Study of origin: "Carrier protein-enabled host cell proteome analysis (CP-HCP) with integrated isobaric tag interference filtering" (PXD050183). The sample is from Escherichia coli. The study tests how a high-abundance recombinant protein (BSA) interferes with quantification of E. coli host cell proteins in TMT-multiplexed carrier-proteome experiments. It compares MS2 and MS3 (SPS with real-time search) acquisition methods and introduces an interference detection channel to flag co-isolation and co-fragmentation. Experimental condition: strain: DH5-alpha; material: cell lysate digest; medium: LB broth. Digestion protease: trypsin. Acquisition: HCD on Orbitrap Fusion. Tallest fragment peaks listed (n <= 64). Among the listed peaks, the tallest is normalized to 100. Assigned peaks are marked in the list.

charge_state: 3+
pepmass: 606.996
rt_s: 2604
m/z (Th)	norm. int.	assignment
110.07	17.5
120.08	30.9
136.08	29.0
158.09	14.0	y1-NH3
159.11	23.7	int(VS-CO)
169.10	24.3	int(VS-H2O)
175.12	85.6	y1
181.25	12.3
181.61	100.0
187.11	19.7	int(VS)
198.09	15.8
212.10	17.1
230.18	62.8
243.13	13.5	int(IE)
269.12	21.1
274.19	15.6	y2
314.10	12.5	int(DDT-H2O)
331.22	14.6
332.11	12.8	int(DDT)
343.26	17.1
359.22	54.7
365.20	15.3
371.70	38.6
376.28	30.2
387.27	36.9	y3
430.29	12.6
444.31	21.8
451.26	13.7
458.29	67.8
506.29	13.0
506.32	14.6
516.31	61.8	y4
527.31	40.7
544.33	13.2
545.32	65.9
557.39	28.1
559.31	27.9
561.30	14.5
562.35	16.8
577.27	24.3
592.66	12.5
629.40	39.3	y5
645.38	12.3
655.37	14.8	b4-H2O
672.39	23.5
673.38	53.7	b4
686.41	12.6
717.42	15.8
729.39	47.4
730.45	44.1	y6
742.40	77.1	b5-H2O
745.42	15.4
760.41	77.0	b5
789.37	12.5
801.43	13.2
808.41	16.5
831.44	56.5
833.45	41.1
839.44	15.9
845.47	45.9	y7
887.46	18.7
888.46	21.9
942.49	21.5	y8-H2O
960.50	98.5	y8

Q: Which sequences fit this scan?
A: (+229.16)-EVSQSVDDTIELVR, probability 99%

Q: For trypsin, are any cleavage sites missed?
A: Missed sites: 0.